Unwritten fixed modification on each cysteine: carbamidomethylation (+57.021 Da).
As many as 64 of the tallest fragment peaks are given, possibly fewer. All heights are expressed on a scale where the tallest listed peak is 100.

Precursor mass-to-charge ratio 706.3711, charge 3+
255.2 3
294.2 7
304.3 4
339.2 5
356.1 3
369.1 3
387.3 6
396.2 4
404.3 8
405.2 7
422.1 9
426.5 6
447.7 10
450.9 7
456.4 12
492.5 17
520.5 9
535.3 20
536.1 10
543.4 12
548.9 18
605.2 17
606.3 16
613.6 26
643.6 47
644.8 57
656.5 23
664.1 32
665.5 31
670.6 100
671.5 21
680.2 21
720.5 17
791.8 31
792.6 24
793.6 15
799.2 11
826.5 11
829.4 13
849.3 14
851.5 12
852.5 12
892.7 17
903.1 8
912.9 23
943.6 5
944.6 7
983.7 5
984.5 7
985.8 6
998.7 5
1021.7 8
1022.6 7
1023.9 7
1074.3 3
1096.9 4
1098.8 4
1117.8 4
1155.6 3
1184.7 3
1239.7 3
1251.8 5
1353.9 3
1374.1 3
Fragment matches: 664.1 [b13++] | 791.8 [y7 or b16++] | 613.6 [b12++] | 912.9 [b18++] | 535.3 [y4] | 548.9 [b11++] | 892.7 [y8] | 720.5 [y6] | 492.5 [b10++] | 1021.7 [y9] | 404.3 [y3-H2O] | 1022.6 [y9 iso1] | 294.2 [y2] | 983.7 [b10] | 1096.9 [b11]
Interpretation: RSNAVSPTVALETANALQM[Oxidation]K (99%)
Modified residues: oxidation on M19
Elemental formula: C88H153N27O31S
Calculated monoisotopic mass: 2116.0947 Da
Matched intensity: 27%
Cleavages seen: 7 of 19
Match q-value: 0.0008
Observed mass: 2116.091 Da
Order taken from the database: R1-A10, N15-A16, L17-Q18, M19-K20

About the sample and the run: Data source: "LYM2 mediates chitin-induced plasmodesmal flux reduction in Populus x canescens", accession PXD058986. The sample was obtained from Populus tremula x Populus alba. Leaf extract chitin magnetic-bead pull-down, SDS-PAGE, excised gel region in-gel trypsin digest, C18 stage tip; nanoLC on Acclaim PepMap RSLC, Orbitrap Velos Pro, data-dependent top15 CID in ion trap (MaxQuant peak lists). Sample conditions: strain: INRA 717-1B4; material: leaf; extract: chitin bead affinity pull-down, SDS-PAGE gel slice in-gel tryptic digest. Proteolysis: trypsin. The peptides were measured on LTQ Orbitrap Velos. Expect fragment mass errors of up to 0.5 m/z.